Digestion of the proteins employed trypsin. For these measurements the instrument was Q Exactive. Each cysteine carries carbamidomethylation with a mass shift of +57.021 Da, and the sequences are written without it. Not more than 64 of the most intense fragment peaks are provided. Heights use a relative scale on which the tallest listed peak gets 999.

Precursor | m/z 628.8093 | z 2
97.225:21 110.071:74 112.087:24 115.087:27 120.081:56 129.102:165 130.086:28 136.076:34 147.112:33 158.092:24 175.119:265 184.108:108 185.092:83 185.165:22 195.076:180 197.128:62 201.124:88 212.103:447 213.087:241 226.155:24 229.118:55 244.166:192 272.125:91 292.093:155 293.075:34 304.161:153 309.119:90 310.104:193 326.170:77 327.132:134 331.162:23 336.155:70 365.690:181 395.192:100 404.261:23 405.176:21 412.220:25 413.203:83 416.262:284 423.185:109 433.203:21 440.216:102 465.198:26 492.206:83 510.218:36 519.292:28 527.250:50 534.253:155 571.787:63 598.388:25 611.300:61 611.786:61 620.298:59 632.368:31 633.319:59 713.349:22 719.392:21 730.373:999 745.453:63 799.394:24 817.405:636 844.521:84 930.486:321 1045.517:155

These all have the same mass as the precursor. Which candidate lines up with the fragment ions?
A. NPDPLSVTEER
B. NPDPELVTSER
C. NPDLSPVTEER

C, sequence NPDLSPVTEER. Counting the matched b and y ions gives 10 for A, 7 for B and 15 for C.

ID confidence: 99%
Identified fragments:
112.087,imm. R-NH3
158.092,y_1-NH3
175.119,y_1
184.108,a_2
185.092,int(SP)
195.076,b_2-NH3
197.128,int(PV)
201.124,int(LS)
212.103,b_2
213.087,int(PD)
229.118,int(DL)
304.161,y_2
309.119,b_3-H2O
310.104,b_3-NH3
326.170,int(PDL)
327.132,b_3
365.690,y_6^2
412.220,a_4
413.203,int(PDLS)
423.185,b_4-NH3
433.203,y_3
440.216,b_4
510.218,b_5-NH3
527.250,b_5
534.253,y_4
571.787,y_10^2
620.298,precursor-NH3^2
633.319,y_5
713.349,y_6-NH3
730.373,y_6
799.394,y_7-H2O
817.405,y_7
930.486,y_8
1045.517,y_9